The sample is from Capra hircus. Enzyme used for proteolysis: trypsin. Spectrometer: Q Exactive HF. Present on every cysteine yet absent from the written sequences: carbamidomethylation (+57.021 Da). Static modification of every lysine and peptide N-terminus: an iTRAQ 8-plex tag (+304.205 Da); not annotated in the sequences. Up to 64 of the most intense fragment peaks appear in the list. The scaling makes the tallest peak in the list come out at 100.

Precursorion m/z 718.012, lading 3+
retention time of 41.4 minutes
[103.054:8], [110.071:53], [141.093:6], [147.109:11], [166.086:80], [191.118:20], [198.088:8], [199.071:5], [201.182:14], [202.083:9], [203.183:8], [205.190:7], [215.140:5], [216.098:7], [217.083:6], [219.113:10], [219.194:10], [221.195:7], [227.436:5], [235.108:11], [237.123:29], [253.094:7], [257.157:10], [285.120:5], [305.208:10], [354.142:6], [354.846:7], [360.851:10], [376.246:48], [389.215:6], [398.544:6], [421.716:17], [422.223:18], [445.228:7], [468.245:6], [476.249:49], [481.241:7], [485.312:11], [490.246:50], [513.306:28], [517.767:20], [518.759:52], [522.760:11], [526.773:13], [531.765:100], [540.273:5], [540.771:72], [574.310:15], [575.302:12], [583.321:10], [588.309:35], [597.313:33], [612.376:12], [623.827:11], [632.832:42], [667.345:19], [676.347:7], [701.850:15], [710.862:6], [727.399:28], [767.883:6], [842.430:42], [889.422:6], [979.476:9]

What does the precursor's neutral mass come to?
2151.014 Da. Working: subtract the proton mass 1.00728 from the m/z, then multiply by 3.

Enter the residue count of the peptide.
It contains 17 residues.

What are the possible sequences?
* AHVDDHTLASSNTDFAF | confident, 99%

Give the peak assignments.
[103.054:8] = n/a, [110.071:53] = immonium H, [141.093:6] = n/a, [147.109:11] = n/a, [166.086:80] = y(1), [191.118:20] = n/a, [198.088:8] = int(NT-H2O), [199.071:5] = int(TD-H2O), [201.182:14] = n/a, [202.083:9] = int(SN), [203.183:8] = n/a, [205.190:7] = n/a, [215.140:5] = int(TL), [216.098:7] = int(NT), [217.083:6] = int(TD), [219.113:10] = y(2)-H2O, [219.194:10] = n/a, [221.195:7] = n/a, [227.436:5] = n/a, [235.108:11] = n/a, [237.123:29] = y(2), [253.094:7] = int(DH), [257.157:10] = b(2)++, [285.120:5] = n/a, [305.208:10] = n/a, [354.142:6] = int(DHT), [354.846:7] = n/a, [360.851:10] = n/a, [376.246:48] = b(1), [389.215:6] = n/a, [398.544:6] = n/a, [421.716:17] = b(5)++, [422.223:18] = n/a, [445.228:7] = n/a, [468.245:6] = n/a, [476.249:49] = n/a, [481.241:7] = b(6)-H2O++, [485.312:11] = a(2), [490.246:50] = b(6)++, [513.306:28] = b(2), [517.767:20] = n/a, [518.759:52] = n/a, [522.760:11] = n/a, [526.773:13] = n/a, [531.765:100] = b(7)-H2O++, [540.273:5] = n/a, [540.771:72] = b(7)++, [574.310:15] = n/a, [575.302:12] = n/a, [583.321:10] = n/a, [588.309:35] = b(8)-H2O++, [597.313:33] = b(8)++, [612.376:12] = b(3), [623.827:11] = b(9)-H2O++, [632.832:42] = b(9)++, [667.345:19] = b(10)-H2O++, [676.347:7] = b(10)++, [701.850:15] = n/a, [710.862:6] = b(11)-H2O++, [727.399:28] = b(4), [767.883:6] = b(12)-H2O++, [842.430:42] = b(5), [889.422:6] = n/a, [979.476:9] = b(6)